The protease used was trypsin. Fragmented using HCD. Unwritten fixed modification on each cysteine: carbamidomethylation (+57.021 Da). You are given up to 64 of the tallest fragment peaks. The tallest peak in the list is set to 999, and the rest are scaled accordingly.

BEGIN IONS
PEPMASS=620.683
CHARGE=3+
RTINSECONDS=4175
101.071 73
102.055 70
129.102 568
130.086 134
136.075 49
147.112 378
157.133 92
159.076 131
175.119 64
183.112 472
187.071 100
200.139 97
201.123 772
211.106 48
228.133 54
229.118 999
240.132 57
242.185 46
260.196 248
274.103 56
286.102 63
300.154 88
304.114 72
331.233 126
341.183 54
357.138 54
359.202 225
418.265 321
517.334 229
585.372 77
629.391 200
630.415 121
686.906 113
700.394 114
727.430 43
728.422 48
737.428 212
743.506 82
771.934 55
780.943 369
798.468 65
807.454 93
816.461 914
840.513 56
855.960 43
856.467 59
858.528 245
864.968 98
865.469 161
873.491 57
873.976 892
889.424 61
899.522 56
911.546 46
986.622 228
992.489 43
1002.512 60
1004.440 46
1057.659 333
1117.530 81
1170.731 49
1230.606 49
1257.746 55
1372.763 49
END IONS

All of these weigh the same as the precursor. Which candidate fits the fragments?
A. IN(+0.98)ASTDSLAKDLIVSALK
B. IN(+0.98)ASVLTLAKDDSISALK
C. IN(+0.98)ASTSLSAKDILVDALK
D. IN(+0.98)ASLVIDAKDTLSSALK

The answer is IN(+0.98)ASTDSLAKDLIVSALK, option A.

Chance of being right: 99%
Marked peaks:
147.112 y1 +K
260.196 y2 +L
331.233 y3 +A
418.265 y4 +S
517.334 y5 +V
630.415 y6 +I
743.506 y7 +L
858.528 y8 +D
986.622 y9 +K
1057.659 y10 +A
629.391 y12²⁺ +SL
686.906 y13²⁺ +D
737.428 y14²⁺ +T
780.943 y15²⁺ +S
816.461 y16²⁺ +A
873.976 y17²⁺ +N(+0.98)
229.118 b2 +IN(+0.98)
300.154 b3 +A
1002.512 b10
1117.530 b11 +D
129.102 y1-H2O
130.086 y1-NH3
242.185 y2-H2O
840.513 y8-H2O
728.422 y14-H2O²⁺
771.934 y15-H2O²⁺
807.454 y16-H2O²⁺
864.968 y17-H2O²⁺
865.469 y17-NH3²⁺
211.106 b2-H2O
201.123 a2
159.076 AS internal
187.071 N(+0.98)A internal
200.139 AK internal
274.103 N(+0.98)AS internal
286.102 STD-H2O internal
304.114 STD internal